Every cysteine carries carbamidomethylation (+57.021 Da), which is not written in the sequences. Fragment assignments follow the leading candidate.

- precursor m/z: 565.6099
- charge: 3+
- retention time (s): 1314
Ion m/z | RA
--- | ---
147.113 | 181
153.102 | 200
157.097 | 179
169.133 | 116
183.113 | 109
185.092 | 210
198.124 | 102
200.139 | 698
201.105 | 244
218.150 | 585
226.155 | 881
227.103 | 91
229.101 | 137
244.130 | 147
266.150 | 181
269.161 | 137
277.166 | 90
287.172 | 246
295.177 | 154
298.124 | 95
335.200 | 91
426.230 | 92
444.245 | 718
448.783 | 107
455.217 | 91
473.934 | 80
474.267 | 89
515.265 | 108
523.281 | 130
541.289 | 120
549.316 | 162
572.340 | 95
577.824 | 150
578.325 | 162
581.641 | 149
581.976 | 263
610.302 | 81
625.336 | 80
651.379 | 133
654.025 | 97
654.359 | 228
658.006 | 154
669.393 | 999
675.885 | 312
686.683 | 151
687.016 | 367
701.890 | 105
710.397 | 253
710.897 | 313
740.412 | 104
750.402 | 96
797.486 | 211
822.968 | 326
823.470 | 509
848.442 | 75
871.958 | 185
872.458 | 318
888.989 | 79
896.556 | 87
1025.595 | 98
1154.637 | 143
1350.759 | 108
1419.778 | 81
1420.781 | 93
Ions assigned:
200.139  y2-H2O
218.150  y2
287.172  y3-H2O
147.113  y1
610.302  y11-NH3++
Suggested sequence: EEVTELMSQIETSAK (45%); else something else (55%)
Measured neutral mass: 1693.808 Da

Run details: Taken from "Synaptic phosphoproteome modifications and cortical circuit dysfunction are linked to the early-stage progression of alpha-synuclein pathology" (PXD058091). Derived from Mus musculus. The sample: strain: C57; material: sensorimotor cortex homogenate; treatment: alpha-synuclein preformed fibrils; time: 3 months post-injection; extract: phosphopeptide enrichment (PolyMAC). Digestion of the proteins employed trypsin. Setup: Orbitrap Fusion Lumos, HCD.